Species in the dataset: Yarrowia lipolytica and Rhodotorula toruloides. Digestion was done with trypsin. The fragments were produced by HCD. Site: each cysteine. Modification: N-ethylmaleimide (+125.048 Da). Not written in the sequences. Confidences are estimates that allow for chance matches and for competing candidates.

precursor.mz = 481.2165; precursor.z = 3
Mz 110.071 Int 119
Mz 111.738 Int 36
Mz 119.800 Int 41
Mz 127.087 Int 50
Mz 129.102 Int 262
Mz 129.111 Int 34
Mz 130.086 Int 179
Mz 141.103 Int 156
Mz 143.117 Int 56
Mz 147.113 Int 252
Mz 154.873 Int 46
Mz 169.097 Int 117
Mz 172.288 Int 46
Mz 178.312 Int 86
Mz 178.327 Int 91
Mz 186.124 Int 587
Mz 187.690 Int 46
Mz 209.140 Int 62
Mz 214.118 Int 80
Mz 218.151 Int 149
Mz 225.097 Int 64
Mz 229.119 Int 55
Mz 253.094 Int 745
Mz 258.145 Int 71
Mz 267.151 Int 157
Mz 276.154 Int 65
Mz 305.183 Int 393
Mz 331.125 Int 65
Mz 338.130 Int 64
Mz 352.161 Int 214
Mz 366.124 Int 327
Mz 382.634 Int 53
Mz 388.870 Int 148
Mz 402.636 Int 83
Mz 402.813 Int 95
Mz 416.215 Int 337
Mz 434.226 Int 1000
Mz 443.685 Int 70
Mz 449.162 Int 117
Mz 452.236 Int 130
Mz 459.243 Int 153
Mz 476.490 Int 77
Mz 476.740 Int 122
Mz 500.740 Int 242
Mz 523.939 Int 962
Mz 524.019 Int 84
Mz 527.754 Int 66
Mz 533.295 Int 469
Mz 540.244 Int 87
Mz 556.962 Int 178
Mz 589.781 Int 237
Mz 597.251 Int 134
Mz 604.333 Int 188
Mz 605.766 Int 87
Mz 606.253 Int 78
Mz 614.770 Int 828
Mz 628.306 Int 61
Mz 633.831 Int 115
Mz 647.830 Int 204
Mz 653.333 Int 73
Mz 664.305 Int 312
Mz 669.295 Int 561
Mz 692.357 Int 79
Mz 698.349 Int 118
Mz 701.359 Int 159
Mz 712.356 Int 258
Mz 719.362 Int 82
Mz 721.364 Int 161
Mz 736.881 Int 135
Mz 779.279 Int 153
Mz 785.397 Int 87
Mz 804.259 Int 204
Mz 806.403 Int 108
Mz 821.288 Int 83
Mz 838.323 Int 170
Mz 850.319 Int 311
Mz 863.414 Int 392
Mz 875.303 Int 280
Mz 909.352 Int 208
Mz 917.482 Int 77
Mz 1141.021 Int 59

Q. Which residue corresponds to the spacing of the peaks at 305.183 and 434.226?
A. The gap is 129.043, which matches glutamate (E), residue mass 129.043.

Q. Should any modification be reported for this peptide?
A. No, none.

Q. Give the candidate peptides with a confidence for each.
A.
- NVCHGSDAVESAK | 99%

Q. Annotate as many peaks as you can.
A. y1 147.113, y2 218.151, y3 305.183, y4 434.226, y5 533.295, y5^2 267.151, y6 604.333, y7 719.362, y9 863.414, y10^2 500.740, y11^2 614.770, y12^2 664.305, b2 214.118, b7 838.323, b8 909.352, y1-H2O 129.102, y1-NH3 130.086, y4-H2O 416.215, y5-H2O^2 258.145, y11-H2O^2 605.766, y11-NH3^2 606.253, b7-NH3 821.288, a2 186.124, internal VE 229.119, internal GSDA 331.125, internal CH-CO 338.130, internal CH 366.124, Imm-H 110.071

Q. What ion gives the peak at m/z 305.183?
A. You are looking at y3 at m/z 305.183, which corresponds to the last 3 residues (SAK), charge 1+.